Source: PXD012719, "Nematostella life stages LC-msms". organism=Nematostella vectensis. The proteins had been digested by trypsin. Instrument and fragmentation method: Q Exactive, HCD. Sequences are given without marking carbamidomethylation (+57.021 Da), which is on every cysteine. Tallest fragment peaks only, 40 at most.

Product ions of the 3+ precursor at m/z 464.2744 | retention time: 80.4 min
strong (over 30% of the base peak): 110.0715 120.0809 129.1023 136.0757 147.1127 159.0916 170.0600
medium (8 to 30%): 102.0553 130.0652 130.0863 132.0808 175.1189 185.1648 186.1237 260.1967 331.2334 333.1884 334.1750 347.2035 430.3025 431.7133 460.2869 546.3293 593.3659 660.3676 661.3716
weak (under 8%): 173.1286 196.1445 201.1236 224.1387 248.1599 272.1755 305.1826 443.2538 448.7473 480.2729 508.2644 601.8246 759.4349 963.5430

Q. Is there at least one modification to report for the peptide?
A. Modifications to report: none.

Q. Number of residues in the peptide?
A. 11 amino acid residues.

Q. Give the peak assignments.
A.
mz,ion
147.1127,y1
260.1967,y2
331.2334,y3
430.3025,y4
593.3659,y5
963.5430,y8
546.3293,y9^2+
129.1023,y1-H2O
130.0863,y1-NH3
272.1755,a2
334.1750,YVA internal
102.0553,immonium E
136.0757,immonium Y
159.0916,immonium W

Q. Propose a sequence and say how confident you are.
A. WIKEQIYVALK (99%)

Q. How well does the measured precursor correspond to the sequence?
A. That is an error of -0.5 ppm, since the calculated m/z is 464.2746.